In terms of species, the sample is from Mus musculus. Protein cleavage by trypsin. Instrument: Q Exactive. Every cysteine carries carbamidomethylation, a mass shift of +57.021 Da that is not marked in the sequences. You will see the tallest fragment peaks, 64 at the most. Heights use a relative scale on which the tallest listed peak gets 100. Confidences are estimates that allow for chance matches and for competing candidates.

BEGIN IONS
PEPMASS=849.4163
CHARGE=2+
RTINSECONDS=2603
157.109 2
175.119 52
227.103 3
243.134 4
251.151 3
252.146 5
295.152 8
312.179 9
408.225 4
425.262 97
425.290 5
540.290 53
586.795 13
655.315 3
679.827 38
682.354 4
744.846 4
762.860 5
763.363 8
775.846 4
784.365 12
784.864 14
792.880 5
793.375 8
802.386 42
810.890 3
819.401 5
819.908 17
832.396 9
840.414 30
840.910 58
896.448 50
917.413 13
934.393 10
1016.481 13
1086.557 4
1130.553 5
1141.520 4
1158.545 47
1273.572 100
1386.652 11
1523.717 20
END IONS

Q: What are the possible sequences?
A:
  IPEGERVDFDDIHR 99%

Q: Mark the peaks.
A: {"157.109": "y1-H2O", "175.119": "y1", "227.103": "internal PE", "251.151": "internal IH", "295.152": "y2-NH3", "312.179": "y2", "425.262": "y3", "540.290": "y4", "586.795": "y9++", "655.315": "y5", "679.827": "y11++", "682.354": "b6", "792.880": "y13++", "793.375": "y13++ iso1", "802.386": "y6", "840.414": "p-H2O++", "840.910": "p-NH3++", "896.448": "b8", "917.413": "y7", "1016.481": "y8", "1130.553": "a10", "1141.520": "b10-NH3", "1158.545": "b10", "1273.572": "b11", "1386.652": "b12", "1523.717": "b13"}

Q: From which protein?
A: Troponin T, slow skeletal muscle (Tnnt1, O88346), residues 55 to 68.

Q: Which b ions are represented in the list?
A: b6, b8, b10, b11, b12 and b13.

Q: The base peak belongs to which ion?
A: The peak at m/z 1273.572 is the ion b11, which here means the first 11 residues (IPEGERVDFDD), charge 1+.